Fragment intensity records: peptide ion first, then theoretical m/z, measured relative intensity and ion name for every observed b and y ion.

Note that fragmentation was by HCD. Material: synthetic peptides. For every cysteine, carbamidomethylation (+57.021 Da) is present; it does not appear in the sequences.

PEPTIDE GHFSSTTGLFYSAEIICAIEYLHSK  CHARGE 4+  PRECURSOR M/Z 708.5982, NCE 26
371.204[60] [y3] 444.714[72] [b9++] 484.288[74] [y4] 518.248[86] [b10++]
617.318[83] [y10++] 647.351[77] [y5] 718.315[71] [b7] 773.900[317] [y13++]
775.337[631] [b8] 817.416[1000] [y14++] 888.421[759] [b9] 898.948[814] [y15++]
960.515[140] [y8] 972.482[442] [y16++] 1035.489[356] [b10] 1120.546[344] [y9]
1233.630[298] [y10] 1346.714[67] [y11]

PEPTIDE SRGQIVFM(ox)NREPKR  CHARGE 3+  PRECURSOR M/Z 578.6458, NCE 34
175.119[1000] [y1] 244.140[65] [b2] 301.162[45] [b3] 321.190[51] [b6++]
400.230[174] [y6++] 400.267[196] [y3] 429.220[111] [b4] 529.309[78] [y4]
542.305[169] [b5] 547.282[218] [y8++] 596.816[61] [y9++] 603.314[77] [b10++]
641.373[174] [b6] 653.358[66] [y10++] 667.835[138] [b11++] 745.898[201] [y12++]
780.409[269] [b13++]

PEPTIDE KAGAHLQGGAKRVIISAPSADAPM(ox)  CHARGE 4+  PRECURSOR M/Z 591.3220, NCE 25
166.053[188] [y1] 263.106[1000] [y2] 334.143[70] [y3] 353.703[21] [b7++]
465.257[7] [b5] 553.665[60] [b17+++] 615.027[32] [b19+++] 638.706[32] [b20+++]
677.048[741] [b21+++] 694.418[11] [b14++] 700.727[772] [b22+++] 704.292[11] [y7]
706.399[11] [b7] 733.078[11] [b23+++] 750.960[16] [b15++] 794.476[12] [b16++]
829.994[137] [b17++] 922.037[15] [b19++] 1015.069[86] [b21++] 1050.587[13] [b22++]

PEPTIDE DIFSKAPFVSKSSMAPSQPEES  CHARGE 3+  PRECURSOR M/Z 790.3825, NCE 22
106.050[35] [y1] 229.118[56] [b2] 235.092[72] [y2] 376.187[37] [b3]
461.188[792] [y4] 463.219[38] [b4] 589.246[21] [y5] 591.314[32] [b5]
662.351[120] [b6] 763.390[83] [b14++] 773.331[337] [y7] 798.908[282] [b15++]
844.368[84] [y8] 890.951[66] [b17++] 906.472[52] [b8] 954.980[1000] [b18++]
1005.540[121] [b9] 1068.027[153] [b20++] 1092.572[35] [b10]

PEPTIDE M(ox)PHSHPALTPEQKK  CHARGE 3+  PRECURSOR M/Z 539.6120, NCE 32
147.113[130] [y1] 235.097[7] [b4++] 245.095[223] [b2] 275.208[98] [y2]
303.626[74] [b5++] 315.184[209] [y5++] 352.153[142] [b6++] 365.708[92] [y6++]
382.154[50] [b3] 387.671[614] [b7++] 403.266[113] [y3] 422.250[23] [y7++]
444.213[234] [b8++] 457.769[13] [y8++] 469.186[42] [b4] 494.737[109] [b9++]
506.295[611] [y9++] 532.309[60] [y4] 543.263[43] [b10++] 574.825[49] [y10++]
606.245[576] [b5] 607.785[41] [b11++] 618.341[73] [y11++] 629.362[1000] [y5]
671.814[15] [b12++] 686.870[343] [y12++] 703.298[6] [b6] 730.409[427] [y6]
735.397[132] [y13++] 774.335[55] [b7] 843.493[451] [y7] 887.419[45] [b8]
914.531[139] [y8] 988.467[39] [b9] 1011.583[171] [y9] 1148.642[17] [y10]
1214.562[15] [b11] 1235.674[9] [y11]

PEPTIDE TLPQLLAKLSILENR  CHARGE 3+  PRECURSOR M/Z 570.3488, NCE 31
175.119[20] [y1] 215.139[171] [b2] 266.148[12] [y4++] 289.162[98] [y2]
322.690[11] [y5++] 418.204[100] [y3] 422.748[5] [y7++] 486.795[38] [y8++]
522.314[51] [y9++] 531.289[220] [y4] 578.856[81] [y10++] 635.398[291] [y11++]
644.373[113] [y5] 699.427[130] [y12++] 731.405[313] [y6] 737.456[3] [b7]
747.954[1000] [y13++] 844.489[171] [y7] 972.584[90] [y8] 1043.621[118] [y9]
1156.705[69] [y10] 1269.789[45] [y11]

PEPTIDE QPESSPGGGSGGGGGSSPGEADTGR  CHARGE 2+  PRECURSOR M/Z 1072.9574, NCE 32
175.119[30] [y1] 226.119[20] [b2] 232.140[57] [y2] 333.188[344] [y3]
355.161[52] [b3] 442.193[19] [b4] 448.215[91] [y4] 519.252[167] [y5]
529.225[42] [b5] 626.278[4] [b6] 648.295[39] [y6] 705.316[44] [y7]
731.811[16] [y18++] 740.321[5] [b8] 760.322[17] [y19++] 802.369[532] [y8]
808.848[1000] [y20++] 852.364[117] [y21++] 884.374[12] [b10] 889.401[140] [y9]
895.880[16] [y22++] 960.402[12] [y23++] 976.433[65] [y10] 1008.928[72] [y24++]
1033.454[78] [y11] 1055.439[60] [b13] 1090.476[86] [y12] 1112.460[5] [b14]
1147.497[92] [y13] 1169.482[12] [b15] 1204.519[94] [y14] 1261.540[167] [y15]
1343.546[6] [b17] 1348.572[91] [y16] 1405.594[94] [y17] 1462.615[69] [y18]
1519.637[70] [y19] 1616.690[391] [y20] 1703.722[48] [y21] 1790.754[41] [y22]
1919.796[31] [y23]

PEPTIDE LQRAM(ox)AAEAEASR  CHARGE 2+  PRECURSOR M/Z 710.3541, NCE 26
175.119[493] [y1] 242.150[204] [b2] 262.151[63] [y2] 333.188[1000] [y3]
398.251[341] [b3] 533.268[875] [y5] 544.264[200] [b10++] 579.782[92] [b11++]
589.783[114] [y11++] 616.324[103] [b5] 662.310[107] [y6] 687.361[115] [b6]
733.348[223] [y7] 804.385[178] [y8] 887.440[506] [b8] 958.477[261] [b9]
1022.457[316] [y10] 1087.520[513] [b10] 1158.557[110] [b11] 1245.589[206] [b12]

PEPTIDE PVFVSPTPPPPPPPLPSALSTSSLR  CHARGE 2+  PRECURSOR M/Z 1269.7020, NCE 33
175.119[19] [y1] 197.128[122] [b2] 288.203[5] [y2] 344.197[242] [b3]
443.265[99] [b4] 462.267[9] [y4] 530.297[149] [b5] 563.315[9] [y5]
614.848[7] [y12++] 627.350[51] [b6] 650.347[20] [y6] 663.375[244] [y13++]
711.901[532] [y14++] 728.398[78] [b7] 760.428[611] [y15++] 763.431[14] [y7]
808.954[1000] [y16++] 825.451[41] [b8] 834.468[9] [y8] 857.480[330] [y17++]
906.007[520] [y18++] 921.500[8] [y9] 922.503[31] [b9] 956.531[6] [y19++]
1018.553[87] [y10] 1019.556[42] [b10] 1048.573[12] [y21++] 1116.609[12] [b11]
1131.637[6] [y11] 1213.662[6] [b12] 1228.690[48] [y12] 1325.742[102] [y13]
1422.795[178] [y14] 1519.848[167] [y15] 1520.851[63] [b15] 1616.901[204] [y16]
1617.904[79] [b16] 1713.953[181] [y17] 1811.006[226] [y18] 1912.054[18] [y19]

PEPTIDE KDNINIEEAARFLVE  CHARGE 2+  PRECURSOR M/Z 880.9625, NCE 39
148.060[297] [y1] 244.129[526] [b2] 247.129[153] [y2] 358.172[445] [b3]
471.256[355] [b4] 585.299[136] [b5] 627.826[131] [b11++] 663.382[170] [y5]
698.383[69] [b6] 701.360[61] [b12++] 734.420[204] [y6] 805.457[595] [y7]
934.499[578] [y8] 1027.505[66] [b9] 1063.542[1000] [y9] 1176.626[566] [y10]
1290.669[712] [y11] 1403.753[117] [y12]

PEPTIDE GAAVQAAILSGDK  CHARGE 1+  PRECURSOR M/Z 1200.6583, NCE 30
147.113[123] [y1] 200.103[299] [b3] 299.171[379] [b4] 319.161[94] [y3]
406.193[409] [y4] 427.230[147] [b5] 498.267[383] [b6] 519.277[854] [y5]
569.304[1000] [b7] 632.361[678] [y6] 682.388[798] [b8] 703.398[574] [y7]
774.436[453] [y8] 795.472[211] [b9] 882.504[68] [b10] 902.494[360] [y9]
1001.563[91] [y10] 1072.600[79] [y11]